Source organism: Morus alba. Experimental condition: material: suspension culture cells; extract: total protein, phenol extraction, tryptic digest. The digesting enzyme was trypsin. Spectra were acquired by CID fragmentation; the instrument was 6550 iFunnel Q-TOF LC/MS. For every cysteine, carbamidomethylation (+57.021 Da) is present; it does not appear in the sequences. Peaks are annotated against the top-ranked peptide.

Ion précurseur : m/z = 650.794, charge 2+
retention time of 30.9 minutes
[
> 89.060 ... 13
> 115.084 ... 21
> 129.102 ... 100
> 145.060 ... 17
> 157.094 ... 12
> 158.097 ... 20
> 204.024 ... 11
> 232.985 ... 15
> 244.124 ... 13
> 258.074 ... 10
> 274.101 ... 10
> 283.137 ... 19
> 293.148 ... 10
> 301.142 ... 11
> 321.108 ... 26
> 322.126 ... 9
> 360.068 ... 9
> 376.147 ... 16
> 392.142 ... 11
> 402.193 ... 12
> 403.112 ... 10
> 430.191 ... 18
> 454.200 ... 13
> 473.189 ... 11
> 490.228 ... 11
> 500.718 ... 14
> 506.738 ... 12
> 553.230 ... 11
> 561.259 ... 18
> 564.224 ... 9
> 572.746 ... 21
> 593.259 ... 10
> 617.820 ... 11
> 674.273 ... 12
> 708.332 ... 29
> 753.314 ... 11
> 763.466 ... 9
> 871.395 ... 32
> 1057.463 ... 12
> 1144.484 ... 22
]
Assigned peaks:
490.228: y4
561.259: y5 +A
708.332: y6 +F
871.395: y7 +Y
500.718: y8++ +E
1057.463: y9 +G
1144.484: y10 +S
572.746: y10++
157.094: b2 +GV
430.191: b5 +SGE
593.259: b6 +Y
283.137: b4-H2O
129.102: a2
402.193: a5
145.060: int(SG)
274.101: int(SGE)
Peptide candidates:
1) GVSGEYFADNNK (0.99)
Molecular formula: C56H81N15O21
Intensity explained: 54%
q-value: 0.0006
Source protein: Short-chain dehydrogenase TIC 32 (L484_024263, W9QPK6)
Neutral mass: 1299.573 Da